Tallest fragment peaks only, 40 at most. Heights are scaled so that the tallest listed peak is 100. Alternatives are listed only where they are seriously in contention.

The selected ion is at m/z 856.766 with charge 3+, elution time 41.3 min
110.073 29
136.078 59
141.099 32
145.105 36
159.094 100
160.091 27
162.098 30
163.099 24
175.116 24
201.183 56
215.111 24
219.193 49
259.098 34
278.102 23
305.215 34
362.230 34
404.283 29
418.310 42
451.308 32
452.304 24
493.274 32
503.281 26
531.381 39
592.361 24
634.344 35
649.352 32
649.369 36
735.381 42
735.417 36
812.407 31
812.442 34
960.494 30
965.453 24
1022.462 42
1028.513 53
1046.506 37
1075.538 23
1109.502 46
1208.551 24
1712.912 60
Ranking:
1. [iTRAQ8plex]-GMVGYFSWQVSGDDTSSTLAR [high, 99%]
Chemical formula: C105[13C]7H170N29[15N]O37S
Explained intensity: 43%
Bond coverage: 12 of 20
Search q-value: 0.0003
Taxon: Arachis hypogaea
Identified fragments: 175.12 (y1), 634.34 (y6), 735.38 (y7), 965.45 (y9), 1022.46 (y10), 1109.50 (y11), 1208.55 (y12), 362.23 (b1), 493.27 (b2), 649.37 (b4), 812.44 (b5), 1046.51 (b7), 1028.51 (b7-H2O), 136.08 (Imm-Y), 159.09 (Imm-W)

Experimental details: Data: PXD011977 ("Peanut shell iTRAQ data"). This one is from Arachis hypogaea. Enzymatic digestion was performed using trypsin. The mass spectrometer used for acquisition was TripleTOF 5600.